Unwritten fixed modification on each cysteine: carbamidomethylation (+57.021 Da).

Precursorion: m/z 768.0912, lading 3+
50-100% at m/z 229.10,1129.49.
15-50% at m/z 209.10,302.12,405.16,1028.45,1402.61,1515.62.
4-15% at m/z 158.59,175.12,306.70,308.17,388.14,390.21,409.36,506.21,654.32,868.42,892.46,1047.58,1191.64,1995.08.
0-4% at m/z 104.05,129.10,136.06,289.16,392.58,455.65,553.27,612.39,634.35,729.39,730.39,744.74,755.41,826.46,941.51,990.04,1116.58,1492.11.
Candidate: AHVIVMAATNRPNSIDPALRR [probable, 90%]
PTMs: none; Monoisotopic mass: 2301.2488 Da; Protein match: Transitional endoplasmic reticulum ATPase (VCP, P55072); Protein positions: 339-359; Species: Homo sapiens; Neutral mass: 2301.252 Da
Explained peaks:
175.12 y_1
612.39 y_5
306.70 y_5²⁺
755.41 y_13²⁺
826.46 y_15²⁺
941.51 y_17²⁺
1995.08 y_18
1047.58 y_19²⁺
209.10 b_2
308.17 b_3
104.05 imm(M)

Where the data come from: The origin of the sample is Homo sapiens. Recorded for this sample: strain: HCT116; material: cells; treatment: DSP crosslinking; extract: immunoprecipitation, on-bead tryptic digest. Proteins were subjected to digestion with trypsin. Instrument used: Q Exactive Plus. Fragments with a clear isotope pattern were recalculated as singly charged ions.